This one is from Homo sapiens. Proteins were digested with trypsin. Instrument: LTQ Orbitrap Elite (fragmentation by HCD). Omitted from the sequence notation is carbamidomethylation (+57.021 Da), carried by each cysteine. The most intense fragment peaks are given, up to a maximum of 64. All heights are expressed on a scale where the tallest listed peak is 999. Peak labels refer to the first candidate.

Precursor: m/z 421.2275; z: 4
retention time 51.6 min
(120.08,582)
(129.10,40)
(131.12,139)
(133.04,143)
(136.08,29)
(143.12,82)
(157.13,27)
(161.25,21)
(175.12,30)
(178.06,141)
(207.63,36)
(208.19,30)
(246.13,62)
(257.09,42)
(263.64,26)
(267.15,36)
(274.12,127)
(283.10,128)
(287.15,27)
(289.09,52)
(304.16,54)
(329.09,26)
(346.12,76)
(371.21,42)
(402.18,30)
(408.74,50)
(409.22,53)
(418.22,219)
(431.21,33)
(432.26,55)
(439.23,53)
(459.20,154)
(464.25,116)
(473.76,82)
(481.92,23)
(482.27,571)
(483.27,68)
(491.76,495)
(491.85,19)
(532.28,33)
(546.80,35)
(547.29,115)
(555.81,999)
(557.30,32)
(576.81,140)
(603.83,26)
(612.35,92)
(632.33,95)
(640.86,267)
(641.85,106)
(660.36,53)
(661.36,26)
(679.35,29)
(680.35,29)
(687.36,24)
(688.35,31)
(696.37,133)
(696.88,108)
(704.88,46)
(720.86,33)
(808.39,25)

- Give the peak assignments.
  * 432.26 = y3
* 660.36 = y5
* 408.74 = y6(2+)
* 482.27 = y7(2+)
* 555.81 = y8(2+)
* 612.35 = y9(2+)
* 640.86 = y10(2+)
* 704.88 = y11(2+)
* 274.12 = b2
* 402.18 = b3
* 459.20 = b4
* 129.10 = y1-H2O
* 207.63 = y3-H2O(2+)
* 473.76 = y7-NH3(2+)
* 546.80 = y8-H2O(2+)
* 547.29 = y8-NH3(2+)
* 603.83 = y9-NH3(2+)
* 696.37 = y11-NH3(2+)
* 246.13 = a2
* 431.21 = a4
* 289.09 = int(CQ)
* 346.12 = int(CQG)
* 120.08 = F immonium
* 133.04 = C(cam) immonium

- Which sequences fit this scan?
  LCQGLFFRVEERK (confidence 99%)

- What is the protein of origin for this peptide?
  Hypoxia up-regulated protein 1 (HYOU1, Q9Y4L1), residues 804 to 816.

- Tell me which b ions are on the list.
  b2, b3 and b4.

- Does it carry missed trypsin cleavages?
  Missed cleavages: 2; C-terminal to R8 and R12.

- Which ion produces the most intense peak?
  Ion: y8(2+). m/z: 555.81. Corresponds to the last 8 residues (FFRVEERK), charge 2+.